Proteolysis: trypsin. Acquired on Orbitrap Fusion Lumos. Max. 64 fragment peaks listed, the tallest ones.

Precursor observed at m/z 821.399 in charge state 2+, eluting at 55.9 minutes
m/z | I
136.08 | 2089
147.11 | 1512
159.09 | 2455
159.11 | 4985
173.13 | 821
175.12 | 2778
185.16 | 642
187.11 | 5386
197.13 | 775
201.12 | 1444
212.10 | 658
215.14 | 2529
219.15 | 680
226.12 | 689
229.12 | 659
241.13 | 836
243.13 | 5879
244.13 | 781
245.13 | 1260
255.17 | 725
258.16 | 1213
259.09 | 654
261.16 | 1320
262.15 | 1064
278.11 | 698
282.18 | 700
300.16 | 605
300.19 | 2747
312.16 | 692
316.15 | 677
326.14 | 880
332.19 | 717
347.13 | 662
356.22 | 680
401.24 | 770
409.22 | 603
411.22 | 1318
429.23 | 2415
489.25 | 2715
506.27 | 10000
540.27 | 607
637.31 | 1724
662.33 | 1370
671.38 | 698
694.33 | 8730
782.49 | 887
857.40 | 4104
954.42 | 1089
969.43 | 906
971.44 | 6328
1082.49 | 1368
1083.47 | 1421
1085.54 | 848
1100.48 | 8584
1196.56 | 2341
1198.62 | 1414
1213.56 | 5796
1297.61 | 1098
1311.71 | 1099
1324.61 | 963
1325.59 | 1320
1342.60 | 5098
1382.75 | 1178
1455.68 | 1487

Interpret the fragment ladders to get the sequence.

Taking the precursor at m/z 821.399 with its charge of 2+, we get a neutral mass of 1640.783 Da.

The y ions, taken from the C-terminus, build up from water plus a proton (19.018):
y1 175.12: +156.10 = R
y2 262.15: +87.03 = S
y3 409.22: +147.07 = F
y4 506.27: +97.05 = P
y5 637.31: +131.04 = M
y6 694.33: +57.02 = G
y7 857.40: +163.07 = Y
y8 971.44: +114.04 = N
y9 1100.48: +129.04 = E
y10 1213.56: +113.08 = L/I
y11 1342.60: +129.04 = E
y12 1455.68: +113.08 = L/I
Gap from the last y ion to MH+: 186.11 = a gap that fits S + V (order open)

With a proton (1.007) as the starting point, the b ladder from the N-terminus reads:
b2 187.11: +186.10 = a gap that fits S + V (order open)
b3 300.19: +113.08 = L/I
b4 429.23: +129.04 = E

Result: (186.10 Da)LELENYGMPFSR, incomplete where a mass is shown. Leu and Ile weigh the same, so both are written L.

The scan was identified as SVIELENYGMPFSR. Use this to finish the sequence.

The gap of 186.10 is SV, calculated 186.100.
The whole peptide comes to 1640.787 Da, against 1640.783 measured.

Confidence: 99%
What each peak is: 506.27 y4, 694.33 y6, 1100.48 y9, 971.44 y8, 243.13 internal IE, 1213.56 y10, 187.11 b2, 1342.60 y11, 159.11 a2, 857.40 y7, 175.12 y1, 300.19 b3, 489.25 y4-NH3, 215.14 internal IE-CO, 429.23 b4, 136.08 imm(Y), 637.31 y5, 1455.68 y12, 411.22 b4-H2O, 245.13 y2-NH3, 262.15 y2, 401.24 a4, 282.18 b3-H2O, 278.11 internal NY, 409.22 y3